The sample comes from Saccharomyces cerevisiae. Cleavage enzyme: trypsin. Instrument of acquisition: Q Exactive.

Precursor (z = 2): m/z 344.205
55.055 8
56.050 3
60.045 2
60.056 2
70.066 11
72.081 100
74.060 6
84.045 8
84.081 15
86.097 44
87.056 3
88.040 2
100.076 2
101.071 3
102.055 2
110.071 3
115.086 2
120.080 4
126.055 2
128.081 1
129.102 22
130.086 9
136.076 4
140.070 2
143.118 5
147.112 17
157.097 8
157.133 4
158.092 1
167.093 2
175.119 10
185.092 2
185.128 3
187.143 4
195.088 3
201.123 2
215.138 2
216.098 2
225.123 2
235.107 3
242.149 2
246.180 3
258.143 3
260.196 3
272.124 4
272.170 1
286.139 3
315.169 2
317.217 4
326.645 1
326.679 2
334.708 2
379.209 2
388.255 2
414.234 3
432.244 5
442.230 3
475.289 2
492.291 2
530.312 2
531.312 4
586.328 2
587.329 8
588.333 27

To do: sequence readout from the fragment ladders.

The precursor has m/z 344.205 and charge 2+, which gives a neutral mass of 686.395 Da.

Take water plus a proton (19.018) as the start and read the y series from the C-terminus:
y1 147.112: +128.094 = K
y2 246.180: +99.068 = V
y3 317.217: +71.037 = A
y4 432.244: +115.027 = D
y5 531.312: +99.068 = V
y6 588.333: +57.021 = G
From the end of the y ladder to the whole peptide (MH+): 99.07 = V

The b ions, taken from the N-terminus, build up from a proton (1.007):
b? 157.097: +156.090 = possibly R, or G + V
b? 442.230: +285.133 = possibly E + R, or V + W
(MH+ - H2O) less the final b ion: 227.16 = possibly K + V

The matching peptide is VGVDAVK; 686.396 Da is its calculated mass.

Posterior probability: 0.99
Assignments: 72.081 [immonium V], 84.081 [immonium K-17], 88.040 [immonium D], 129.102 [a2], 130.086 [y1-17], 147.112 [y1], 157.097 [b2], 246.180 [y2], 272.124 [internal GVD], 286.139 [internal VDA], 317.217 [y3], 414.234 [y4-18], 432.244 [y4], 442.230 [b5], 531.312 [y5], 588.333 [y6]